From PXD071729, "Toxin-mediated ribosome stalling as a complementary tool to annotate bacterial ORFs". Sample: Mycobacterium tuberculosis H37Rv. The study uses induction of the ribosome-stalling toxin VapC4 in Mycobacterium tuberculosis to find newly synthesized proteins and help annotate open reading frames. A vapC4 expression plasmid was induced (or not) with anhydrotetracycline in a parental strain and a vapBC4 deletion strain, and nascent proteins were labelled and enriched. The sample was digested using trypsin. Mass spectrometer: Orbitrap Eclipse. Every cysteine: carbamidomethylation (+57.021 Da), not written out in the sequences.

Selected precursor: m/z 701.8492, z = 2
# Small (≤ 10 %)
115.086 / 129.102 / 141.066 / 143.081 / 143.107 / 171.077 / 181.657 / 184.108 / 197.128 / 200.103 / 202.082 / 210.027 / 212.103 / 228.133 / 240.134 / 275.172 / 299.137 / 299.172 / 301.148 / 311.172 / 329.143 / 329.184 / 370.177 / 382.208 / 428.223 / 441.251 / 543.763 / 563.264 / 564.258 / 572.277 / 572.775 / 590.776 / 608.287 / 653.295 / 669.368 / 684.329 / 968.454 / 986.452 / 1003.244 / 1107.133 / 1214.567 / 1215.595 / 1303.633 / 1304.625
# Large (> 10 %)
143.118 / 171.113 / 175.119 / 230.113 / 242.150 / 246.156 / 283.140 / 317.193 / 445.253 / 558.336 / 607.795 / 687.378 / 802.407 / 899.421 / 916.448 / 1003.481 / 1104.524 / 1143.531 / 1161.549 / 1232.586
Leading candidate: VAAGTSNDEIQAAR
Est. probability: 0.99
Lower-ranked matches: none found
Modifications: none | Elemental formula: C56H95N19O23 | Mass error: -0.7 ppm | Share of listed intensity explained: 84% | Bonds covered: 13 of 13 | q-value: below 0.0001 | From protein: Acetolactate synthase large subunit IlvB1 (ilvB1, P9WG41) | Precursor neutral mass: 1401.684 Da | Order taken from the database: none
Peak labels:
int. AA-CO	115.09
int. AA	143.08
a2	143.12
b2	171.11
y1	175.12
int. QA	200.10
int. SN	202.08
int. AGT-H2O	212.10
int. AGT	230.11
b3	242.15
y2	246.16
b4	299.17
int. AAGT	301.15
y3	317.19
b5-H2O	382.21
y4-NH3	428.22
y4	445.25
y10-H2O^2+	543.76
y5	558.34
y11-H2O^2+	572.28
y12-H2O^2+	607.80
y12-NH3^2+	608.29
y6-H2O	669.37
y6	687.38
y7	802.41
y8-NH3	899.42
y8	916.45
y9-NH3	986.45
y9	1003.48
y10	1104.52
y11-H2O	1143.53
y11	1161.55
y12-H2O	1214.57
y12	1232.59
y13	1303.63